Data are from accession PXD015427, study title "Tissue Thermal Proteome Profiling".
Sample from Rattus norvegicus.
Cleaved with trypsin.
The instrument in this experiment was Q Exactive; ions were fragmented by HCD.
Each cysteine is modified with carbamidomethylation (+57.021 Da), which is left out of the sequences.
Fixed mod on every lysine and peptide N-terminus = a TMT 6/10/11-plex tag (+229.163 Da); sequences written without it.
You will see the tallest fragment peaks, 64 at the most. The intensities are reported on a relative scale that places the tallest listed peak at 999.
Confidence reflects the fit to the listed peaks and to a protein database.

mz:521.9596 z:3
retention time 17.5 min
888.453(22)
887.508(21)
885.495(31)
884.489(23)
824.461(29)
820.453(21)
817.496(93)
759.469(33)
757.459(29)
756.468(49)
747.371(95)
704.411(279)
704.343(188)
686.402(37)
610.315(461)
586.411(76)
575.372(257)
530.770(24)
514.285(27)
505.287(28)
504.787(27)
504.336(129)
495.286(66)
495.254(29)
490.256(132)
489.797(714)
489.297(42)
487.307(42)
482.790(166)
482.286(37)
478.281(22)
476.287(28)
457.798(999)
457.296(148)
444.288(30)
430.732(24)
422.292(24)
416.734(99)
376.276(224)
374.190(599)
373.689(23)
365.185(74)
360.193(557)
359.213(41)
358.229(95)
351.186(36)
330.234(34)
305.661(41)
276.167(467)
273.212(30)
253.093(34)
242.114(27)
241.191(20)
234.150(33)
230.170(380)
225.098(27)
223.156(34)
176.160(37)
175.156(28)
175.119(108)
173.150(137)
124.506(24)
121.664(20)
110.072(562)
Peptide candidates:
#1 QHDHLEAQK (very strong, 99%)
Elemental formula: C62[13C]8H112N18[15N]2O20 | Calculated monoisotopic mass: 1562.8571 Da | Mass error: -0.1 ppm | Matched intensity: 43% | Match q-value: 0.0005 | Organism: Rattus norvegicus | Order not fixed by the main ion series: none
Marked peaks: 374.190 [b4^2], 110.072 [H immonium], 610.315 [b3], 230.170 [tag ion], 704.411 [y4], 575.372 [y3], 376.276 [y1], 504.336 [y2], 747.371 [b4], 358.229 [b1], 817.496 [y5], 365.185 [b4-H2O^2], 495.286 [b2], 487.307 [y2-NH3], 305.661 [b3^2], 686.402 [y4-H2O], 330.234 [a1], 495.254 [b6^2], 530.770 [b7^2], 430.732 [b5^2]